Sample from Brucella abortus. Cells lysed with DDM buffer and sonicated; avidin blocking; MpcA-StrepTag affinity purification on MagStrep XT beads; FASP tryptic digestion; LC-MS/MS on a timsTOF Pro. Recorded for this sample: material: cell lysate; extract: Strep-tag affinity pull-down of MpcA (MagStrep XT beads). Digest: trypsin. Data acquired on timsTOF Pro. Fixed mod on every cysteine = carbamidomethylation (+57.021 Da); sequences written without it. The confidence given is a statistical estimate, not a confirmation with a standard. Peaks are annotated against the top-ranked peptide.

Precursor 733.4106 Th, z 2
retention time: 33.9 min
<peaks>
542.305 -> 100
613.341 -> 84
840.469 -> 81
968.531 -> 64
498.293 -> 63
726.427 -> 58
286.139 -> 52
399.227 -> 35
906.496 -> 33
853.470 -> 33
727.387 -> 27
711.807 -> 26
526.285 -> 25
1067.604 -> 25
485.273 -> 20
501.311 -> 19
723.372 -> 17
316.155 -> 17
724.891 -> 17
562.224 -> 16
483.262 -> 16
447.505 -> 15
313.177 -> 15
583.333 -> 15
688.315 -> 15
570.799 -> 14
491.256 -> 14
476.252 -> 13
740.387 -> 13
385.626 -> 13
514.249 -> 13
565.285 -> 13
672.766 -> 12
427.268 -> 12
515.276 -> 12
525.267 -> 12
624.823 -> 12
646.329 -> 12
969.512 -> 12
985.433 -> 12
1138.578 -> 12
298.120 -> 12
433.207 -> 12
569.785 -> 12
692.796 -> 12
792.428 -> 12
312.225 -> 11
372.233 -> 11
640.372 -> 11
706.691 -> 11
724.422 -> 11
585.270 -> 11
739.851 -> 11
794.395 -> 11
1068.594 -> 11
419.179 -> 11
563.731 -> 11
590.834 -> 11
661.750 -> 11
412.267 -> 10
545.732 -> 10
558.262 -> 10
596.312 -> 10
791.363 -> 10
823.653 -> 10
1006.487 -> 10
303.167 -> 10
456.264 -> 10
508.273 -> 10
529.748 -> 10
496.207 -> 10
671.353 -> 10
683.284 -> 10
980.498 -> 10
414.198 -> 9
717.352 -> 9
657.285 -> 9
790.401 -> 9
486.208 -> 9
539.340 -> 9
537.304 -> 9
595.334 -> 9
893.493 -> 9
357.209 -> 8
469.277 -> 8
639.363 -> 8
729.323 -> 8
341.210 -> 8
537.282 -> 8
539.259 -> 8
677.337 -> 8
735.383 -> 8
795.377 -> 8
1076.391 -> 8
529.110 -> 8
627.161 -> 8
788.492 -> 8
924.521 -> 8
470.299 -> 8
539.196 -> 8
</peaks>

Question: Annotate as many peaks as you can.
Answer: b3 (286.139), b4 (399.227), a5 (470.299), y10-NH3 2+ (476.252), b5 (498.293), y6 (542.305), y12 2+ (590.834), y7-NH3 (596.312), y7 (613.341), y13 2+ (640.372), b7-NH3 (723.372), prec-NH3 2+ (724.891), y8 (726.427), b7 (740.387), y9 (840.469), b8 (853.470), b9-H2O (906.496), b9 (924.521), y10 (968.531), y11 (1067.604)

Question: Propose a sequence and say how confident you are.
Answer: ADVLVQNLAPGAAAR
Probability correct: 0.99